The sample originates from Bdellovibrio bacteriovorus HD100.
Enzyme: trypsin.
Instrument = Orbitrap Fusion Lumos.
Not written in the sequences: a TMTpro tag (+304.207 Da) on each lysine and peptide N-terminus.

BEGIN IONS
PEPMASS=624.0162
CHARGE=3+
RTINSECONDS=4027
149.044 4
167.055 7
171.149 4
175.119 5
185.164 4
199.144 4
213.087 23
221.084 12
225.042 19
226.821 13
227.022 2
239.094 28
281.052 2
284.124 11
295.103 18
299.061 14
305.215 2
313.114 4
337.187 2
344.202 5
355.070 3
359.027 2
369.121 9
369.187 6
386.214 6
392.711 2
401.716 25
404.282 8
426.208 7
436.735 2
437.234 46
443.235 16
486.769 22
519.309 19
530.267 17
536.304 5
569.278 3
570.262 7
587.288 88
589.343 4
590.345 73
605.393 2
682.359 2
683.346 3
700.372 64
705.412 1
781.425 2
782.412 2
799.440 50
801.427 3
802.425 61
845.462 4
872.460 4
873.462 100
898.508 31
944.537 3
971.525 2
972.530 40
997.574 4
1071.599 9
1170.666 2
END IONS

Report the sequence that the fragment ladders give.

A precursor at m/z 624.0162 with charge 3+ means a neutral mass of 1869.027 Da.

Reading the y ions from the C-terminus, with water plus a proton (19.018) as the start:
y1 175.119: +156.101 = R
y3 386.214: +211.095 = a gap that could be N + P
y4 443.235: +57.021 = G
y5 530.267: +87.032 = S
y6 587.288: +57.021 = G
y7 700.372: +113.084 = L/I
y8 799.440: +99.068 = V
y9 898.508: +99.068 = V
y10 997.574: +99.066 = V
Last y ion to whole peptide (MH+): 872.46 = a gap, not read here

b series, N-terminal end first, starting from the mass of a proton (1.007):
b1 404.282: +403.275 = V with the terminal +304.21
b2 519.309: +115.027 = D
b3 590.345: +71.036 = A
b5 802.425: +212.080 = a gap that could be D + P
b6 873.462: +71.037 = A
b7 972.530: +99.068 = V
b8 1071.599: +99.069 = V
b9 1170.666: +99.067 = V

From these steps alone: VDA[212.080 Da]AVVVLGSG[211.095 Da]R. L is written for L/I.

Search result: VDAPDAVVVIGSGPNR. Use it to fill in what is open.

Gap 212.080 -> PD (212.080)
Gap 211.095 -> PN (211.096)
Its calculated mass is 1869.028 Da, and the precursor gives 1869.027.

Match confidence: high
Annotation:
y1 175.12
y3 386.21
y4 443.24
y5 530.27
y6 587.29
y7 700.37
y8 799.44
y9 898.51
y10 997.57
b1 404.28
b2 519.31
b3 590.35
b5 802.43
b6 873.46
b7 972.53
b8 1071.60
b9 1170.67
y3-NH3 369.19
y4-NH3 426.21
y6-H2O 569.28
y6-NH3 570.26
y7-H2O 682.36
y7-NH3 683.35
y8-H2O 781.43
y8-NH3 782.41
a6 845.46
a7 944.54
internal-VV-CO 171.15
internal-VV 199.14
internal-PD 213.09
internal-DAP 284.12
cleaved tag 305.22